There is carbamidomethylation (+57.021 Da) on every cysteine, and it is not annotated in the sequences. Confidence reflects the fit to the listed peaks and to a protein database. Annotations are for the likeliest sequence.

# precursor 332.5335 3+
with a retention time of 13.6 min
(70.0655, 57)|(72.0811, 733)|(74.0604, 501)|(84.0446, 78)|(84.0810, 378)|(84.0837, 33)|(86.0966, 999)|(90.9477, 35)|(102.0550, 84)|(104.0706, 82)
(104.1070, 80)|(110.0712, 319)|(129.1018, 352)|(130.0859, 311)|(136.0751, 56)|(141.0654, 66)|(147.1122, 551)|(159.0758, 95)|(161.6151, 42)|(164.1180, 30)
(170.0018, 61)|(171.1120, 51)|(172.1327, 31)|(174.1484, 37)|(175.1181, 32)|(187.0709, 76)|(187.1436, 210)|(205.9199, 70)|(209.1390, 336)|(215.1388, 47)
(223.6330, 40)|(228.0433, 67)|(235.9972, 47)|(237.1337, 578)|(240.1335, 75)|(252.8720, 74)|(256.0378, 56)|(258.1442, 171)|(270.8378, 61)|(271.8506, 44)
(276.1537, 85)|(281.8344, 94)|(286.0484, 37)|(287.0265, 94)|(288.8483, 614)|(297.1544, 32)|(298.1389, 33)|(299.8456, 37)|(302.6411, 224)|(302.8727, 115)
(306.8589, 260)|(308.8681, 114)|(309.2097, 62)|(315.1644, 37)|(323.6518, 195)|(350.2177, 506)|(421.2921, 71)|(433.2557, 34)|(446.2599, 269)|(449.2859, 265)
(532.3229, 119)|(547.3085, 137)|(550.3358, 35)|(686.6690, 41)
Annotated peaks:
147.1122,y1 +K
74.0604,y1(2+)
276.1537,y2 +E
446.2599,y4 +LG
223.6330,y4(2+)
547.3085,y5 +T
237.1337,b2 +HV
350.2177,b3 +L
449.2859,b4 +V
550.3358,b5 +T
129.1018,y1-H2O
130.0859,y1-NH3
258.1442,y2-H2O
315.1644,y3-H2O
532.3229,b5-H2O
209.1390,a2
421.2921,a4
159.0758,internal GE-CO
171.1120,internal LG
187.0709,internal GE
187.1436,internal TL-CO
215.1388,internal TL
72.0811,V immonium
84.0446,E-H2O immonium
84.0810,K-NH3 immonium
86.0966,L/I immonium
102.0550,E immonium
110.0712,H immonium
First choice: HVLVTLGEK (very strong)
Precursor error: -2.5 ppm
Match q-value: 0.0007
Measured neutral mass: 994.579 Da

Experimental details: Sample source (organism): Mus musculus. Experimental condition: genotype: wild type; treatment: anti-MCCA antibody pull-down. Digested with trypsin. Precursors were fragmented using HCD; instrument: Q Exactive.